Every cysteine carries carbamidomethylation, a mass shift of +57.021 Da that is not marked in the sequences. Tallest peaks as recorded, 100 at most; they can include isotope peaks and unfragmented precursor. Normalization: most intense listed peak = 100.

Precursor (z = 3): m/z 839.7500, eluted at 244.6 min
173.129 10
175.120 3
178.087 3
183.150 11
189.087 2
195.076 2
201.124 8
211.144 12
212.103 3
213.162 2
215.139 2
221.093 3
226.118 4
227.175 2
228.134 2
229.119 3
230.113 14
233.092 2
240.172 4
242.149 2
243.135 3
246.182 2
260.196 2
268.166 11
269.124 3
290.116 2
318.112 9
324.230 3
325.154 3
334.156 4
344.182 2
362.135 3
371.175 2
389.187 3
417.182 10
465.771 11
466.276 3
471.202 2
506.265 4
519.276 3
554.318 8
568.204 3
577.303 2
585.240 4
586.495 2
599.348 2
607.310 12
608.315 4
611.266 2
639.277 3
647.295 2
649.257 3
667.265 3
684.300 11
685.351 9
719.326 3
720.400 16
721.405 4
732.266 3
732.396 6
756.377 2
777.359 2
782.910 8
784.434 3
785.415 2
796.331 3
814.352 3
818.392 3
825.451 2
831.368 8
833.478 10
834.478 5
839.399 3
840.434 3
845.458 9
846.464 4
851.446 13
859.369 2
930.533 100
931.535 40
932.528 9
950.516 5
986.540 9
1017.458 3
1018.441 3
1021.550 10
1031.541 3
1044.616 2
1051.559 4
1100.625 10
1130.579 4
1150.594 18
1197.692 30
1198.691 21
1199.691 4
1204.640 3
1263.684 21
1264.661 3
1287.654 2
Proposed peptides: {"YGSYNVFWTSN(deam)PGLPLLTEMVK": "leaning, 80%", "YGSYNVFWTSNPGLPLLTEMVK selected as M+1": "doubtful, 15%"}
Protein: Mannosyl-oligosaccharide glucosidase (MOGS, Q13724)
Taxon: Homo sapiens
Observed mass: 2516.228 Da
Matched peaks, assuming the first: 183.150: internal LP-28, 189.087: internal TS, 211.144: internal LP, 215.139: internal LT, 221.093: b2, 227.175: internal LL, 246.182: y2, 268.166: internal PGL, 290.116: b3-18, 324.230: internal LPL, 334.156: internal FW, 344.182: internal LTE, 465.771: y8^2+, 466.276: y8^2+ 13C, 506.265: y4, 554.318: internal PLLTE, 568.204: b5-17, 585.240: b5, 599.348: y11^2+, 607.310: y5, 608.315: y5 13C, 667.265: b6-17, 684.300: b6, 720.400: y6, 721.405: y6 13C, 814.352: b7-17, 831.368: b7, 833.478: y7, 834.478: y7 13C, 930.533: y8, 931.535: y8 13C, 1017.458: b8, 1100.625: y10, 1197.692: y11, 1198.691: y11 13C, 1199.691: y11 13C2

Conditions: Organism: Homo sapiens. Sample conditions: strain: OVISE; material: cultured cells; genotype: ARID1A mutant with tet-inducible wild-type ARID1A; treatment: doxycycline (ARID1A induction); dose: 1 µg/ml; time: 96 h; medium: RPMI 1640 with 10% fetal calf serum. Digested with trypsin. Ion dissociation was performed by HCD.